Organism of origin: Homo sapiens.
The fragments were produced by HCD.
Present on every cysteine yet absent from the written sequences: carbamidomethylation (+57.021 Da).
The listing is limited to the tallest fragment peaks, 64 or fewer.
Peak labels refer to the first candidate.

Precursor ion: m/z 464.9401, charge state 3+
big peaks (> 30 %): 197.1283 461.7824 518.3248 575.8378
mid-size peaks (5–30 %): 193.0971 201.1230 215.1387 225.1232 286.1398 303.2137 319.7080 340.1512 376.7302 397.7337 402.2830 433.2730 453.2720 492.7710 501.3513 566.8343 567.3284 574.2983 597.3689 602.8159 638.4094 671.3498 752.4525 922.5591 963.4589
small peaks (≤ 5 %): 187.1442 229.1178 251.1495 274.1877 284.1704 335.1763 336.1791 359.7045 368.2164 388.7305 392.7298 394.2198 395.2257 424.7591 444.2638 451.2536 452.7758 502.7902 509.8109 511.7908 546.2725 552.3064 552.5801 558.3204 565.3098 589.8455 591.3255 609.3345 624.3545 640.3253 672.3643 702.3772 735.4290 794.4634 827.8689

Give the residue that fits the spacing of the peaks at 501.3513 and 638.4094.
The separation is 137.0581, consistent with histidine (H) at residue mass 137.0589.

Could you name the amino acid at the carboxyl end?
The residue is lysine (K).

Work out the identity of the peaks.
303.21 (y2); 402.28 (y3); 501.35 (y4); 638.41 (y5); 319.71 (y5++); 752.45 (y6); 376.73 (y6++); 433.27 (y7++); 922.56 (y8); 461.78 (y8++); 518.32 (y9++); 575.84 (y10++); 735.43 (y6-NH3); 368.22 (y6-NH3++); 424.76 (y7-NH3++); 453.27 (y8-NH3++); 509.81 (y9-NH3++); 566.83 (y10-H2O++); 567.33 (y10-NH3++); 225.12 (b2-H2O); 340.15 (b3-H2O); 215.14 (a2); 201.12 (int(LD-CO)); 229.12 (int(LD)); 286.14 (int(DLG))

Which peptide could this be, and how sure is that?
ELDLGLNHVVRK
How sure: very strong, 99%
Close rivals: none found

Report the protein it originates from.
Splicing factor 3B subunit 3 (SF3B3, Q15393), residues 212 to 223.